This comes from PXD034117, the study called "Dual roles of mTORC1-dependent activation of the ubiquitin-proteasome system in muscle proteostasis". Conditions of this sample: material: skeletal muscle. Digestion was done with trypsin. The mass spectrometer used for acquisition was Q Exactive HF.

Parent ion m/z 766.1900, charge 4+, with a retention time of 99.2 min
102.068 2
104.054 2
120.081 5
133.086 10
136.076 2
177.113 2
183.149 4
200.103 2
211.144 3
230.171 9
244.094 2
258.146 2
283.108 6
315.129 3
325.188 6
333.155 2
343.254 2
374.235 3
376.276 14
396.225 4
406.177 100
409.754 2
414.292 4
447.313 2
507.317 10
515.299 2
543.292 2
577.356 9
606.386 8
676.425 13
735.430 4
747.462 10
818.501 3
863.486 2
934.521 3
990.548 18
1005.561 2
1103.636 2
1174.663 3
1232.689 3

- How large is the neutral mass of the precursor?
  Using (m/z − 1.00728) × 4, the mass is 3060.731 Da.

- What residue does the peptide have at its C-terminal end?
  Lysine, K.

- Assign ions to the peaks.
  m/z 104.054: imm M
m/z 120.081: imm F
m/z 136.076: imm Y
m/z 183.149: internal PI-CO
m/z 200.103: internal AQ
m/z 211.144: internal PI
m/z 230.171: whole tag
m/z 244.094: internal AGD
m/z 315.129: internal AAGD
m/z 325.188: internal PIN
m/z 333.155: internal NAF
m/z 343.254: b1
m/z 376.276: y1
m/z 396.225: internal APIN
m/z 414.292: b2
m/z 507.317: y2
m/z 543.292: internal PINAF
m/z 577.356: b3
m/z 606.386: y3
m/z 676.425: b4
m/z 735.430: y4
m/z 747.462: b5
m/z 818.501: b6
m/z 863.486: y5
m/z 934.521: y6
m/z 990.548: b8
m/z 1005.561: y7
m/z 1103.636: b9
m/z 1174.663: b10
m/z 1232.689: y10

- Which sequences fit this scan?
  [+229.1629]-LAYVAAGDLAPINAFIGGLAAQEVMK[+229.1629] 0.99

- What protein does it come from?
  Ubiquitin-like modifier-activating enzyme 1 (Uba1, Q02053), residues 386 to 411.

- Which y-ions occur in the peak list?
  y1, y2, y3, y4, y5, y6, y7 and y10.

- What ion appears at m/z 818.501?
  The ion b6 gives the peak at m/z 818.501; it corresponds to the first 6 residues (LAYVAA), charge 1+.